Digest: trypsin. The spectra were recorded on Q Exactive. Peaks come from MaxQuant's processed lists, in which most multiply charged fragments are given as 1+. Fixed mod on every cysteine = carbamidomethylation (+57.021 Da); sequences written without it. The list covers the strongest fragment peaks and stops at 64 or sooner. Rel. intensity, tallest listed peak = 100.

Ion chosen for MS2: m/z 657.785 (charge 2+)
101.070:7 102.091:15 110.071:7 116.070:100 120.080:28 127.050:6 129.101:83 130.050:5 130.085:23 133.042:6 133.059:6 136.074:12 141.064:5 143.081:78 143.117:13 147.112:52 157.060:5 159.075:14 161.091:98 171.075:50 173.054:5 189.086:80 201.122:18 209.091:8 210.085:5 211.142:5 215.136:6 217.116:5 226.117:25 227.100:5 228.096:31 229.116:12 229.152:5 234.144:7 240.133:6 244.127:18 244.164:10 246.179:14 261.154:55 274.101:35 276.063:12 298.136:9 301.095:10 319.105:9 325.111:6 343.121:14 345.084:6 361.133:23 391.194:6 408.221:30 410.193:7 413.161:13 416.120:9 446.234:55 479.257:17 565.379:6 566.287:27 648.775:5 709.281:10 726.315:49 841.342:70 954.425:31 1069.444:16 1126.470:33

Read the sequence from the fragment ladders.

Since the precursor at m/z 657.785 has charge 2+, its neutral mass is 1313.555 Da.

y series, C-terminal residue first, counted from water plus a proton (19.018):
y1 147.112: +128.094 = K
y2 261.154: +114.042 = N
y3 408.221: +147.067 = F
y4 479.257: +71.036 = A
y5 566.287: +87.030 = S
y6 726.315: +160.028 = C(+57.02)
y7 841.342: +115.027 = D
y8 954.425: +113.083 = L/I
y9 1069.444: +115.019 = D
y10 1126.470: +57.026 = G
MH+ minus the last y ion: 188.09 = a gap (could be S + T, in either order)

b series | from N-terminus | start H+ (1.007):
b2 189.086: +188.079 = a gap (could be G + M, or S + T, in either order)
b4 361.133: +172.047 = a gap (could be D + G, in either order)

Sequence with mass gaps: [188.079]GDLDCSAFNK. L stands for leucine or isoleucine, which have the same mass.

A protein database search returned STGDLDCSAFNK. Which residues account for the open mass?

The gap of 188.079 is ST, calculated 188.080.
Peptide mass: 1313.556 Da (calculated).

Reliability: near certain, 99%
Fragment ions:
- 147.112: y1
- 261.154: y2
- 408.221: y3
- 479.257: y4
- 566.287: y5
- 726.315: y6
- 841.342: y7
- 954.425: y8
- 1069.444: y9
- 1126.470: y10
- 189.086: b2
- 361.133: b4
- 129.101: y1-H2O
- 130.085: y1-NH3
- 244.127: y2-NH3
- 391.194: y3-NH3
- 171.075: b2-H2O
- 228.096: b3-H2O
- 343.121: b4-H2O
- 161.091: a2
- 648.775: precursor-H2O^2+
- 141.064: internal TG-H2O
- 159.075: internal TG
- 173.054: internal GD
- 201.122: internal DL-CO
- 229.116: internal DL
- 274.101: internal TGD
- 276.063: internal DC
- 301.095: internal CSA-H2O
- 319.105: internal CSA
- 120.080: immonium F
- 133.042: immonium C(cam)